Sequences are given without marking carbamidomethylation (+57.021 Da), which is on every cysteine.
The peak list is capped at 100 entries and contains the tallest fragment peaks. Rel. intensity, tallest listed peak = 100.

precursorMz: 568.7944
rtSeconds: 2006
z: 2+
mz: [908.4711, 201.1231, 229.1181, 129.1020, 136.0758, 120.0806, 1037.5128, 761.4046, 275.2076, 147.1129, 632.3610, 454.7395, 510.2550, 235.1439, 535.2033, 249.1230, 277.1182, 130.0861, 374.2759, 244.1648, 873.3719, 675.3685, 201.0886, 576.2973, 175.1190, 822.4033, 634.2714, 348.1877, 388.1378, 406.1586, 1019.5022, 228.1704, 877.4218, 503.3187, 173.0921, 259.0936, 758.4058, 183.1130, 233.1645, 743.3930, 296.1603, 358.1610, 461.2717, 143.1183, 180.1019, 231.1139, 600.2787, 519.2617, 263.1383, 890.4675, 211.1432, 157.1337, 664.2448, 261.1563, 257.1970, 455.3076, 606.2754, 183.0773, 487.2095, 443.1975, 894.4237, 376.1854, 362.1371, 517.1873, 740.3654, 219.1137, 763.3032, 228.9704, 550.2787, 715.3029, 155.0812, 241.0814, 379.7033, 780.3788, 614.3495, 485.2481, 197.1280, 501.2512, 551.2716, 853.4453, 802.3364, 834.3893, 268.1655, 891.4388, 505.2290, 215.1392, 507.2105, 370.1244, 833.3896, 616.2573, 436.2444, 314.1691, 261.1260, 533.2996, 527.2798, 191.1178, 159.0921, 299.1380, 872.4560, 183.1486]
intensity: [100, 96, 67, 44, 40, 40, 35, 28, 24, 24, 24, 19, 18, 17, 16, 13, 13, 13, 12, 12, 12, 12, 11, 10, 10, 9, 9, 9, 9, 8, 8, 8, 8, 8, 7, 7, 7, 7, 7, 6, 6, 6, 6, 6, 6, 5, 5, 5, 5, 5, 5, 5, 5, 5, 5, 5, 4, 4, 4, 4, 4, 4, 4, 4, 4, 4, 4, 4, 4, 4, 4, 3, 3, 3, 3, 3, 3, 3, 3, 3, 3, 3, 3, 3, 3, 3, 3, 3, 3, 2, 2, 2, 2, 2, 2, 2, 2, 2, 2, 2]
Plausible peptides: {"VEFEEEVKK": "very strong"}
Theoretical neutral mass: 1135.5761 Da | Precursor error: -1.6 ppm | Explained intensity: 67% | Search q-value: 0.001 | Observed mass: 1135.574 Da | Termini: one end was not made by the enzyme | Order not shown by the fragments: none
Fragment ions: [(908.4711, "y7"), (201.1231, "a2"), (229.1181, "b2"), (129.1020, "y1-H2O"), (120.0806, "immonium F"), (1037.5128, "y8"), (761.4046, "y6"), (275.2076, "y2"), (147.1129, "y1"), (632.3610, "y5"), (454.7395, "y7^2+"), (510.2550, "y8-H2O^2+"), (535.2033, "internal EFEE"), (249.1230, "internal EF-CO"), (277.1182, "internal EF"), (130.0861, "y1-NH3"), (374.2759, "y3"), (634.2714, "b5"), (348.1877, "a3"), (388.1378, "internal EEE"), (406.1586, "internal EFE"), (1019.5022, "y8-H2O"), (228.1704, "internal VK"), (503.3187, "y4"), (259.0936, "internal EE"), (743.3930, "y6-H2O"), (358.1610, "internal EEV"), (519.2617, "y8^2+"), (890.4675, "y7-H2O"), (257.1970, "y2-H2O"), (606.2754, "a5"), (376.1854, "b3"), (241.0814, "internal EE-H2O"), (614.3495, "y5-H2O"), (891.4388, "y7-NH3"), (505.2290, "b4"), (370.1244, "internal EEE-H2O"), (616.2573, "b5-H2O")]

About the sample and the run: Sample conditions: organism: Metallosphaera javensis; material: whole cells; treatment: none (host monoculture). The proteins were cleaved with trypsin. The peptide ions were fragmented by HCD; the mass spectrometer was Orbitrap Exploris 480.